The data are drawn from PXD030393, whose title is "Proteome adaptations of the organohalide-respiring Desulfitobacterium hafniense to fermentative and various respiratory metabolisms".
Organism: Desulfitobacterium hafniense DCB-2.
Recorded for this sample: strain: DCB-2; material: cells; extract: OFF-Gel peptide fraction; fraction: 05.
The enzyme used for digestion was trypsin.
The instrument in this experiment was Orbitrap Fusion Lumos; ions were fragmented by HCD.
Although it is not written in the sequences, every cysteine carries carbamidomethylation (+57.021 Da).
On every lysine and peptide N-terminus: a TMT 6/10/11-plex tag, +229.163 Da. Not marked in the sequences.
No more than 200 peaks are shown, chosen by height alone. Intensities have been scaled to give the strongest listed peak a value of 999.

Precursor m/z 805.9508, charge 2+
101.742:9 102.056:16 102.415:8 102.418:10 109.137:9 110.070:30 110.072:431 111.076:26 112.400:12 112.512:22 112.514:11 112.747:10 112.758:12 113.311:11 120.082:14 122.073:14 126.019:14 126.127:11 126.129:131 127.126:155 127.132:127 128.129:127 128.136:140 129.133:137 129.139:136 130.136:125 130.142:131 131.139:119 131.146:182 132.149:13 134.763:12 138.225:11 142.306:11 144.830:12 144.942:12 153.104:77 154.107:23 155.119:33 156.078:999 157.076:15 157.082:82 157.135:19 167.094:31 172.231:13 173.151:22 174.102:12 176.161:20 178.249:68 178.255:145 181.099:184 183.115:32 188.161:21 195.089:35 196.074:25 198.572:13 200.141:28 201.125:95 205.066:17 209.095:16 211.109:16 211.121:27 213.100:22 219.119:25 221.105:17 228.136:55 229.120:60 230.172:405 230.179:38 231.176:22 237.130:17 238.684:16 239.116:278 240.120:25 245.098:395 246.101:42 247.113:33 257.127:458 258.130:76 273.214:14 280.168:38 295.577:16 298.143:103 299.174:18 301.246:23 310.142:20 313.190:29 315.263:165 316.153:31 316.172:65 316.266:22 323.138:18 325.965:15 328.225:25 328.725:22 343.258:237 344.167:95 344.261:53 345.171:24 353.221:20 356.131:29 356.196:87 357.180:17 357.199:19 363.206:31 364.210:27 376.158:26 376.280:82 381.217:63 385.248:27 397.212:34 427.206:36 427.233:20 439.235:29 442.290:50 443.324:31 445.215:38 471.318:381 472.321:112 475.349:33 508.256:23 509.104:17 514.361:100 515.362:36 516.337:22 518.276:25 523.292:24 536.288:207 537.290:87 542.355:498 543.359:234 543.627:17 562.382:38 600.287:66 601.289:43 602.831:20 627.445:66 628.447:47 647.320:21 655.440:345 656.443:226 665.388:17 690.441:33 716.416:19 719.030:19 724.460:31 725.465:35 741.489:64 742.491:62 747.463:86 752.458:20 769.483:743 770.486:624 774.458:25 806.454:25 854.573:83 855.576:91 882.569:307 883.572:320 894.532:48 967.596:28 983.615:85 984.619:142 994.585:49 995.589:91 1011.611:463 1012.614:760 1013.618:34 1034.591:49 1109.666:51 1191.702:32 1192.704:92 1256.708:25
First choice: IQALNLEPM(ox)VTH
Match probability: 95%
Could also be: IQALNLEP(ox)MVTH (prob. 5%)
Modified residues: oxidation on M9
Monoisotopic mass: 1609.8701 Da
Precursor error: +10.5 ppm
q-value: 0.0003
Protein match: Riboflavin biosynthesis protein RibBA (ribBA, B8FXB5)
Protein's organism: Desulfitobacterium hafniense
Precursor neutral mass: 1609.887 Da
Cleavage: one end was not made by the enzyme
Residues the ladder does not order: P8-M9
Explained peaks (first sequence): 102.056 [imm(E)], 110.072 [imm(H)], 111.076 [imm(H) iso1], 126.127 [reporter], 126.129 [reporter], 127.126 [reporter], 127.132 [reporter], 128.129 [reporter], 128.136 [reporter], 129.133 [reporter], 129.139 [reporter], 130.136 [reporter], 130.142 [reporter], 131.139 [reporter], 131.146 [reporter], 132.149 [reporter iso1], 156.078 [y1], 157.082 [y1 iso1], 183.115 [internal VT-H2O], 200.141 [internal LN-CO], 201.125 [internal VT], 219.119 [internal M(ox)V-CO], 228.136 [internal LN], 230.172 [intact tag], 231.176 [intact tag iso1], 239.116 [y2-H2O], 240.120 [y2-H2O iso1], 245.098 [internal PM(ox)], 246.101 [internal PM(ox) iso1], 247.113 [internal M(ox)V], 257.127 [y2], 258.130 [y2 iso1], 299.174 [internal ALN], 313.190 [internal QAL], 315.263 [a1], 316.266 [a1 iso1], 343.258 [b1], 344.167 [internal PM(ox)V], 344.261 [b1 iso1], 345.171 [internal PM(ox)V iso1], 356.196 [y3], 357.180 [internal NLE], 357.199 [y3 iso1], 427.233 [internal QALN], 439.235 [y4-CH4SO], 443.324 [a2], 445.215 [internal PM(ox)VT], 471.318 [b2], 472.321 [b2 iso1], 514.361 [a3], 515.362 [a3 iso1], 536.288 [y5-CH4SO], 537.290 [y5-CH4SO iso1], 542.355 [b3], 543.359 [b3 iso1], 600.287 [y5], 601.289 [y5 iso1], 627.445 [a4], 628.447 [a4 iso1], 655.440 [b4], 656.443 [b4 iso1], 741.489 [a5], 752.458 [b5-NH3], 769.483 [b5], 770.486 [b5 iso1], 854.573 [a6], 855.576 [a6 iso1], 882.569 [b6], 883.572 [b6 iso1], 983.615 [a7], 994.585 [b7-NH3], 1011.611 [b7], 1191.702 [b9-CH4SO]